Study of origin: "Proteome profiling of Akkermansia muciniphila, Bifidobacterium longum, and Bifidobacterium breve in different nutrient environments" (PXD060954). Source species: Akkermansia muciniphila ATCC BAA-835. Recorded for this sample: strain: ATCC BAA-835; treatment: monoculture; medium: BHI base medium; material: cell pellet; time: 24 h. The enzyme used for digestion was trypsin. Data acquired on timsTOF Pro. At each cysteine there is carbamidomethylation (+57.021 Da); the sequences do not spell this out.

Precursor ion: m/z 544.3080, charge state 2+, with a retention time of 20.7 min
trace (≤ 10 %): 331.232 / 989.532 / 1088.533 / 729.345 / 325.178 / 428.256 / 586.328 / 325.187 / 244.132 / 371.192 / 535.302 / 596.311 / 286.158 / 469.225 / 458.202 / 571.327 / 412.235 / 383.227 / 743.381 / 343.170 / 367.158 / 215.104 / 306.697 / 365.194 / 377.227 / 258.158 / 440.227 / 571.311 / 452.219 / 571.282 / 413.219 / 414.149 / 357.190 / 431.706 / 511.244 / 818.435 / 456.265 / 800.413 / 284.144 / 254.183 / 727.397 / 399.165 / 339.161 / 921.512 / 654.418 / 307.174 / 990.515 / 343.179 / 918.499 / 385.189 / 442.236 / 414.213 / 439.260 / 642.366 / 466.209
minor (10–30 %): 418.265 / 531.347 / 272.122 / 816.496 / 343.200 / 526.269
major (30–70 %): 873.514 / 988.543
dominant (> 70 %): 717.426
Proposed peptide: VDGVWLSALK
Confidence: very strong
PTMs: none; Monoisotopic mass: 1086.6073 Da; Precursor error: -5.4 ppm; Share of listed intensity explained: 61%; Taxon: Akkermansia muciniphila; Neutral mass: 1086.601 Da; Residues whose order the peaks leave open: A8-K10
Peak labels: 331.232 -> y3, 418.265 -> y4, 531.347 -> y5, 717.426 -> y6, 816.496 -> y7, 873.514 -> y8, 988.543 -> y9, 215.104 -> b2, 272.122 -> b3, 371.192 -> b4, 428.256 -> y8-H2O^2+, 535.302 -> precursor-H2O^2+, 458.202 -> int(DGVW)